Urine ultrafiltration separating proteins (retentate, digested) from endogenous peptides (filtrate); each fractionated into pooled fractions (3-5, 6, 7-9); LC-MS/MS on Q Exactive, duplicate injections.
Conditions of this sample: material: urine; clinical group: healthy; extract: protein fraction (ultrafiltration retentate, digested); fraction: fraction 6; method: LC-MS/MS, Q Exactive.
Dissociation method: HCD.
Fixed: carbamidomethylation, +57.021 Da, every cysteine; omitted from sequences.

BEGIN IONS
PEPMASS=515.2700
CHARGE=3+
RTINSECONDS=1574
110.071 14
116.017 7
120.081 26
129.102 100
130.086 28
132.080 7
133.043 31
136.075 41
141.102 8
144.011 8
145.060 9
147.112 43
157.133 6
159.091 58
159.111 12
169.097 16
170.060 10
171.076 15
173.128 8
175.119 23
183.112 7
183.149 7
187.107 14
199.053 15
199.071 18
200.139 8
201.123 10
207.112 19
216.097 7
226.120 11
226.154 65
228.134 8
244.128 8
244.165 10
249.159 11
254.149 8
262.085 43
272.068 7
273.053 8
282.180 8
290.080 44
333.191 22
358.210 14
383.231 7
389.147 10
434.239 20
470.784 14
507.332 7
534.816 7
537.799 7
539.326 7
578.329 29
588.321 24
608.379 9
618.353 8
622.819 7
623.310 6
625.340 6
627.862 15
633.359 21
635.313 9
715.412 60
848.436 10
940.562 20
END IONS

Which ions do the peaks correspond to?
{"129.102": "y1-H2O", "130.086": "y1-NH3", "133.043": "a1", "141.102": "AP-CO internal", "145.060": "SG internal", "147.112": "y1", "159.091": "Imm-W", "159.111": "VS-CO internal", "169.097": "AP internal", "187.107": "VS internal", "216.097": "SGA internal", "226.120": "GAP internal", "226.154": "PK internal", "244.128": "VSG internal", "262.085": "a2", "272.068": "b2-H2O", "282.180": "PAI internal", "290.080": "b2", "333.191": "y2", "358.210": "y6++", "383.231": "PAIT internal", "389.147": "b3", "434.239": "y3", "470.784": "y8++", "534.816": "y10++", "578.329": "y11++", "608.379": "PKPAIT internal", "618.353": "y5", "627.862": "y12++", "715.412": "y6", "940.562": "y8"}

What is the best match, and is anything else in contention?
CEVSGAPKPAITWK
Estimated confidence: high, 99%

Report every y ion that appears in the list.
y1, y2, y3, y5, y6, y8, y10, y11 and y12.

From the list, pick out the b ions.
b2 and b3.